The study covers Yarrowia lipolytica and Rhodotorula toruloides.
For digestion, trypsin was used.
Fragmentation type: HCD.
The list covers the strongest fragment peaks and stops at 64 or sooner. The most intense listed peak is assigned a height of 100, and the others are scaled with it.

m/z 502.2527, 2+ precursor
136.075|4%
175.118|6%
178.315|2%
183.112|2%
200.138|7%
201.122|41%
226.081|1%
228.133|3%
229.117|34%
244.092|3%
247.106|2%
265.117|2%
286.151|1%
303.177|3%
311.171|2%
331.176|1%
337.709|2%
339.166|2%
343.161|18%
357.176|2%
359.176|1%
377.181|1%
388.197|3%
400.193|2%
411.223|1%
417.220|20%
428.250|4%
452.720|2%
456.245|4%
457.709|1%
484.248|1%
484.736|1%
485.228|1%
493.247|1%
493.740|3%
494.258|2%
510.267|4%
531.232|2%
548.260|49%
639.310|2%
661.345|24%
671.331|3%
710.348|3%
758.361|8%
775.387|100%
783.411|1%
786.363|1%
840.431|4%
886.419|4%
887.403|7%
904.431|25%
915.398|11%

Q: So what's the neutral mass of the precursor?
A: 1002.491 Da, from (m/z − 1.00728) × 2.

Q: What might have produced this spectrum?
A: VENLMNQR (confidence 0.99)

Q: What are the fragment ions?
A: y6+ = 775.387 | y4+ = 548.260 | a2+ = 201.122 | b2+ = 229.117 | y7+ = 904.431 | y5+ = 661.345 | y3+ = 417.220 | b3+ = 343.161 | y6-NH3+ = 758.361 | internal NL-CO = 200.138 | y7-NH3+ = 887.403 | y1+ = 175.118 | y7-H2O+ = 886.419 | a4+ = 428.250 | b4+ = 456.245 | y2+ = 303.177 | internal NL = 228.133 | parent-NH3++ = 493.740 | y6++ = 388.197 | internal EN = 244.092 | y3-NH3+ = 400.193 | internal ENL = 357.176 | internal ENL-H2O = 339.166 | y4-NH3+ = 531.232 | y7++ = 452.720 | internal EN-H2O = 226.081 | y2-NH3+ = 286.151 | parent-H2O++ = 493.247 | internal NLM = 359.176 | y5++ = 331.176

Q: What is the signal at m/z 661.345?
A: That peak, m/z 661.345, is y5+: the last 5 residues (LMNQR), charge 1+.

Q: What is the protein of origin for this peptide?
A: HTH APSES-type domain-containing protein (AAT19DRAFT_16372, A0A2T0A356, Rhodotorula toruloides), residues 634 to 641 (other genes whose proteins hold it: 3).

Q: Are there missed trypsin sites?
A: None.

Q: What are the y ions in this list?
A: y1, y2, y3, y4, y5, y6 and y7.